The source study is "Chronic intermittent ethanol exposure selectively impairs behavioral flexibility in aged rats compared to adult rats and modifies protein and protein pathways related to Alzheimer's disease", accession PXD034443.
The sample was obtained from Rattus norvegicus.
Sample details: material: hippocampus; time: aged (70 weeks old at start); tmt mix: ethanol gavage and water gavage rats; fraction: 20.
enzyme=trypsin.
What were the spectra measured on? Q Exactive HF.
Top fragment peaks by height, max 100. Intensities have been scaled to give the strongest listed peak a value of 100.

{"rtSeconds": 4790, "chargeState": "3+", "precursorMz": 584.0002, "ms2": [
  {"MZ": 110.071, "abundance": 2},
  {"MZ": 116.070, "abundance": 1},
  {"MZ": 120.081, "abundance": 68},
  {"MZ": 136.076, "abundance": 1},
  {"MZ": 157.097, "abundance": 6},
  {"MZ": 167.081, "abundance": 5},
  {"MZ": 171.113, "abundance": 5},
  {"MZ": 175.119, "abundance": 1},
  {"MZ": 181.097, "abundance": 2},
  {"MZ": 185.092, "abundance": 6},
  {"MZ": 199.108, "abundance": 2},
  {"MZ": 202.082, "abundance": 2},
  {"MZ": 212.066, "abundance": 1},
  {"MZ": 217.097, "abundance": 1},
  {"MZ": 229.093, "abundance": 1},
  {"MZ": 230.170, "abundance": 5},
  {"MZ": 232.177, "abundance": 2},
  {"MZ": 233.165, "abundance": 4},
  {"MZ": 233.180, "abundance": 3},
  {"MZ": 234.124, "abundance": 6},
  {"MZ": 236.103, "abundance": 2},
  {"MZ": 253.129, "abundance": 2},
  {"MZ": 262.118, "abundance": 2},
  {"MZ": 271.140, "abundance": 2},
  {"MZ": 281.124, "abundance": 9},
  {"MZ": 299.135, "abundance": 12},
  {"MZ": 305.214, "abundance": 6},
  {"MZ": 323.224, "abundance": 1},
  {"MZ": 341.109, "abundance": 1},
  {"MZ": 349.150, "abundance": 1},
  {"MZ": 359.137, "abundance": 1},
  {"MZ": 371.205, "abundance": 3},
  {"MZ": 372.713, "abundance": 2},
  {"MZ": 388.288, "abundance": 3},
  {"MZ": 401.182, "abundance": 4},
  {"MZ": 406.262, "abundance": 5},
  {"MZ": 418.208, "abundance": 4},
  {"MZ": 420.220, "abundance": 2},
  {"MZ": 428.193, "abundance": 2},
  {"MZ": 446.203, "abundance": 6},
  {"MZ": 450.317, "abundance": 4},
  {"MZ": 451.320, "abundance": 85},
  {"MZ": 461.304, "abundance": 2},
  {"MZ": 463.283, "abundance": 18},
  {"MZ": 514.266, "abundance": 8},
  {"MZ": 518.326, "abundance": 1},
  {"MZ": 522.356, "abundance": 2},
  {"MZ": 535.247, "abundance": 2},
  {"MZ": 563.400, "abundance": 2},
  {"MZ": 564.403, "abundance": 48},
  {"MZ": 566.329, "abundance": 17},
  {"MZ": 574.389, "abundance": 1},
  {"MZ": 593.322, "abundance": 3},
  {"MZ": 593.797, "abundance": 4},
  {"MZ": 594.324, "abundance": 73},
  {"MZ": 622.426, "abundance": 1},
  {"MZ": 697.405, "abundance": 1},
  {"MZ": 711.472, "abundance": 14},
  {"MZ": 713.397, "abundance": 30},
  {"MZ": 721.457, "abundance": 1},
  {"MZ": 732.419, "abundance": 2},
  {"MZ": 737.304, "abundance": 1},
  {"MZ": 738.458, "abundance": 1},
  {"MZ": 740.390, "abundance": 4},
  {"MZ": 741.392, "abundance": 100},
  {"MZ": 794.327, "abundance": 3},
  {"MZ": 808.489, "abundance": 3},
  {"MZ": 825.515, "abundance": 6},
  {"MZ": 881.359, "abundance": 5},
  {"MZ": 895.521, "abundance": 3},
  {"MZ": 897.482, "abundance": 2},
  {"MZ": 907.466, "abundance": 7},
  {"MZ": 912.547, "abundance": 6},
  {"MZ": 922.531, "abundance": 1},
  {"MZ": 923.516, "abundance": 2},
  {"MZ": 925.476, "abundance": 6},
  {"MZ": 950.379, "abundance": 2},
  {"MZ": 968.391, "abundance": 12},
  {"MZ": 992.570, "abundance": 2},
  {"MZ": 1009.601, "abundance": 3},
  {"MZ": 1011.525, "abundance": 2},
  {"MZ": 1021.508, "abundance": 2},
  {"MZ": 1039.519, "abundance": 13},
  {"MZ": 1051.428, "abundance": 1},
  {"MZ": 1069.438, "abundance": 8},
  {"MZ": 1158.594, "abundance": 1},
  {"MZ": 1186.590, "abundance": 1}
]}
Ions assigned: F immonium 120.081 | PS-CO internal 157.097 | PS-H2O internal 167.081 | PS internal 185.092 | SN internal 202.082 | NF-CO internal 234.124 | NF internal 262.118 | PSN-H2O internal 281.124 | PSN internal 299.135 | whole tag 305.214 | SNF internal 349.150 | b1 406.262 | FPSN internal 446.203 | y1 451.320 | b2 463.283 | y2 564.403 | a3 566.329 | b3 594.324 | y3 711.472 | a4 713.397 | b4 741.392 | y4-NH3 808.489 | y4 825.515 | y5-NH3 895.521 | a6 897.482 | b6-H2O 907.466 | y5 912.547 | b6 925.476 | y6-NH3 992.570 | y6 1009.601 | a7 1011.525 | b7-H2O 1021.508 | b7 1039.519 | a8 1158.594 | b8 1186.590
Top candidate: (+304.21)-TGMFPSNFIK(+304.21)
Conf.: confident
Precursor mass error: +0.4 ppm
Matched intensity: 81%
Bonds covered: 9 of 9
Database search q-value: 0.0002
Protein match: SH3 domain-containing kinase-binding protein 1 (Sh3kbp1, Q925Q9)
Location: 144-153